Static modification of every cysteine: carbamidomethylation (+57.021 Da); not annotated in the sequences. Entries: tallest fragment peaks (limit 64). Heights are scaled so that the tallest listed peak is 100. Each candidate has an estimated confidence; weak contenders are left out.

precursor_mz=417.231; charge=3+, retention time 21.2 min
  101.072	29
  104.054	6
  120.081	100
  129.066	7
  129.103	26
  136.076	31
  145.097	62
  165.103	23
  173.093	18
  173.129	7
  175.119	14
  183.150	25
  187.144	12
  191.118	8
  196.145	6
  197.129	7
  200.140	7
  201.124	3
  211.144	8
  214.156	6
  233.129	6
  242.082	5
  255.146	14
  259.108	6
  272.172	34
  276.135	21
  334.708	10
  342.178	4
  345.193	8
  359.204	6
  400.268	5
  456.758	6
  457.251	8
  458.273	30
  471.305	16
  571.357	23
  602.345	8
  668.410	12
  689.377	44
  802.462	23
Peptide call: TAFQISMAKPR
Assignment confidence: confident
Bond coverage: 8 of 10
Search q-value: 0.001
Protein: Cartilage intermediate layer protein 1 (CILP, O75339)
Organism: Homo sapiens
Observed mass: 1248.671 Da
Residues the ladder does not order: T1-A2, F3-Q4
Peak identities:
ion	m/z
immonium Q	101.072
immonium M	104.054
immonium F	120.081
a2	145.097
b2	173.093
int. IS-CO	173.129
y1	175.119
int. AK	200.140
int. IS	201.124
y2-NH3	255.146
y2	272.172
int. FQ	276.135
y6++	345.193
y3	400.268
y8-H2O++	456.758
y8-NH3++	457.251
y4	471.305
y5	602.345
y6	689.377
y7	802.462

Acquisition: Sample source (organism): Homo sapiens. The sample: material: articular cartilage; extract: deep zone. Cleaved with trypsin. Recorded on Q Exactive.